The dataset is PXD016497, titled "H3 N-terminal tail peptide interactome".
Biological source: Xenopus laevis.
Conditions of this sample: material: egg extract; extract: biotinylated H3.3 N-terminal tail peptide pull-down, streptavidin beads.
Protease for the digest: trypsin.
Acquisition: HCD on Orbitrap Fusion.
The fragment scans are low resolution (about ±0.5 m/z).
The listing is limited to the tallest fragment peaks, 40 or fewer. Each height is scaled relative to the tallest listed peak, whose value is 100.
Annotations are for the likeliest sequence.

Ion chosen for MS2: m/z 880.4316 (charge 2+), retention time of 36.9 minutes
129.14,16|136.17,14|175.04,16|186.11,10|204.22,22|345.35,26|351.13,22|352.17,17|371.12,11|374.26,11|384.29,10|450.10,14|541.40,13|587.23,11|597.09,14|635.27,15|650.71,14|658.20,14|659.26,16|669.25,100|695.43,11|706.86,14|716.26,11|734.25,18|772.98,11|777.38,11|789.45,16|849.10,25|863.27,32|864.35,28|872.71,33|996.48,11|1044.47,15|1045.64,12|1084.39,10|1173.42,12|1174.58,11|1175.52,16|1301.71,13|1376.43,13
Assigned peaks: 129.14 y(1)-H2O; 186.11 y(2)-H2O; 204.22 y(2); 345.35 b(3); 351.13 y(3); 450.10 y(4); 587.23 b(5); 597.09 y(5); 716.26 b(6); 789.45 a(7); 872.71 y(8); 1044.47 y(10); 1045.64 y(10)+i; 1173.42 y(11); 1174.58 y(11)+i; 1301.71 y(12)
First choice: TDQNKETASTSFVFGK (prob. 0.99)
PTMs: none | Monoisotopic mass: 1758.8424 Da | Precursor mass error: +3.5 ppm | Matched intensity: 36% | Backbone bonds with an ion: 9 of 15 | Measured neutral mass: 1758.849 Da | Order not fixed by the main ion series: T1-Q3, T7-A8, S9-S11, G15-K16